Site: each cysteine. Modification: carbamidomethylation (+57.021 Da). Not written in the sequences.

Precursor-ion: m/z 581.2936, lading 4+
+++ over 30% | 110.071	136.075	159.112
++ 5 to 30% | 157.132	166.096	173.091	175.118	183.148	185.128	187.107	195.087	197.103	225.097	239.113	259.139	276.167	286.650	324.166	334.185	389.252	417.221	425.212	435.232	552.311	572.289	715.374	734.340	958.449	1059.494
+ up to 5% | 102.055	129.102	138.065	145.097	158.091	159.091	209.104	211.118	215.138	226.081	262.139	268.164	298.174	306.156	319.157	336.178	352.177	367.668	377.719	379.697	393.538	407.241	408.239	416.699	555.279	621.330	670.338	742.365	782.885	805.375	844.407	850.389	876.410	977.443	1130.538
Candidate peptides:
1. SVHTPVHPISHATNEYYLTR (confidence 99%)
Mods: none; Chemical formula: C104H156N30O31; Matched intensity: 74%; Order not shown by the fragments: S1-V2, P5-V6, P8-H11
Fragment annotation: imm. E 102.055 | imm. H 110.071 | imm. Y 136.075 | int AT-CO 145.097 | y1-NH3 158.091 | a2 159.112 | int AT 173.091 | y1 175.118 | b2 187.107 | int SH-CO 197.103 | int HA 209.104 | int HT-CO 211.118 | int LT 215.138 | int SH 225.097 | int HT 239.113 | y2-NH3 259.139 | y2 276.167 | int TPV 298.174 | b3-H2O 306.156 | b3 324.166 | int PVH 334.185 | b7^2 379.697 | y3 389.252 | b4 425.212 | int VHTP 435.232 | y4 552.311 | b6 621.330 | y5 715.374 | y13^2 782.885 | y6 844.407 | y7 958.449 | y8 1059.494 | y9 1130.538

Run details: Enzyme used for proteolysis: trypsin. Spectra from Q Exactive, fragmentation method HCD.